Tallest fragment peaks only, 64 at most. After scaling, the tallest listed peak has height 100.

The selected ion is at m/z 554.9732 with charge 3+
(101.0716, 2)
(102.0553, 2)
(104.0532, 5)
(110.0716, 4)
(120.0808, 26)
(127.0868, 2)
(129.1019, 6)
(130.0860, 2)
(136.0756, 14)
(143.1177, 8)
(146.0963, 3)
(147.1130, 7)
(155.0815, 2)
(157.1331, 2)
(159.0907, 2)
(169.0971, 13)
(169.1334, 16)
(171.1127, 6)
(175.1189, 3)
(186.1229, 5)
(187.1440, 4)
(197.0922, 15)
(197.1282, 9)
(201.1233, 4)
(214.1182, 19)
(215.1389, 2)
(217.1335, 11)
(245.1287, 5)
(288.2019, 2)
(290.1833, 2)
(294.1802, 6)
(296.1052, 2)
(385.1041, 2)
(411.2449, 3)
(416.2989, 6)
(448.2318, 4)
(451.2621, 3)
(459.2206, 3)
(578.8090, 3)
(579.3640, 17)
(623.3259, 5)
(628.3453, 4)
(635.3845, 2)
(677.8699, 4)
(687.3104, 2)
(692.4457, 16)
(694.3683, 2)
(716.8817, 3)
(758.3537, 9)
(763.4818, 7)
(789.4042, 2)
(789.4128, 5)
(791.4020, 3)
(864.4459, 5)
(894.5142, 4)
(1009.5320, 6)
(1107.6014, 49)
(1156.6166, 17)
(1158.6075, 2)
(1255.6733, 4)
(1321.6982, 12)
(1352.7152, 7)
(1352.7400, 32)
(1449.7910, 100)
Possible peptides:
1. VNPPVFDMALYLRK, 99%
Elemental formula: C78H123N19O19S
Monoisotopic mass: 1661.8963 Da
Precursor mass error: +0.9 ppm
Share of listed intensity explained: 63%
Backbone bonds with an ion: 10 of 13
Species: Danio rerio
Precursor neutral mass: 1661.898 Da
Ion assignments:
(101.0716, 2) <?>
(102.0553, 2) <?>
(104.0532, 5) <Imm-M>
(110.0716, 4) <?>
(120.0808, 26) <Imm-F>
(127.0868, 2) <?>
(129.1019, 6) <y(1)-H2O>
(130.0860, 2) <y(1)-NH3>
(136.0756, 14) <Imm-Y>
(143.1177, 8) <?>
(146.0963, 3) <?>
(147.1130, 7) <y(1)>
(155.0815, 2) <?>
(157.1331, 2) <?>
(159.0907, 2) <?>
(169.0971, 13) <?>
(169.1334, 16) <internal-PV-CO>
(171.1127, 6) <?>
(175.1189, 3) <?>
(186.1229, 5) <a(2)>
(187.1440, 4) <?>
(197.0922, 15) <b(2)-NH3>
(197.1282, 9) <internal-PV>
(201.1233, 4) <?>
(214.1182, 19) <b(2)>
(215.1389, 2) <?>
(217.1335, 11) <?>
(245.1287, 5) <?>
(288.2019, 2) <?>
(290.1833, 2) <y(4)++>
(294.1802, 6) <internal-PPV>
(296.1052, 2) <?>
(385.1041, 2) <?>
(411.2449, 3) <?>
(416.2989, 6) <y(3)>
(448.2318, 4) <?>
(451.2621, 3) <?>
(459.2206, 3) <internal-PVFD>
(578.8090, 3) <y(9)++>
(579.3640, 17) <y(4)>
(623.3259, 5) <?>
(628.3453, 4) <y(10)++>
(635.3845, 2) <?>
(677.8699, 4) <?>
(687.3104, 2) <?>
(692.4457, 16) <y(5)>
(694.3683, 2) <?>
(716.8817, 3) <y(12)-NH3++>
(758.3537, 9) <?>
(763.4818, 7) <y(6)>
(789.4042, 2) <?>
(789.4128, 5) <?>
(791.4020, 3) <?>
(864.4459, 5) <?>
(894.5142, 4) <y(7)>
(1009.5320, 6) <?>
(1107.6014, 49) <?>
(1156.6166, 17) <y(9)>
(1158.6075, 2) <?>
(1255.6733, 4) <y(10)>
(1321.6982, 12) <?>
(1352.7152, 7) <?>
(1352.7400, 32) <y(11)>
(1449.7910, 100) <y(12)>

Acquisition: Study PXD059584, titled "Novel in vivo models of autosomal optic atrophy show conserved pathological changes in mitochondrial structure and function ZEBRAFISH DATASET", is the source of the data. The origin of the sample is Danio rerio. Sample conditions: material: larval heads. Digestion was done with trypsin. MS/MS acquired on Q Exactive. Charge deconvolution was applied to those fragments whose charge was readable.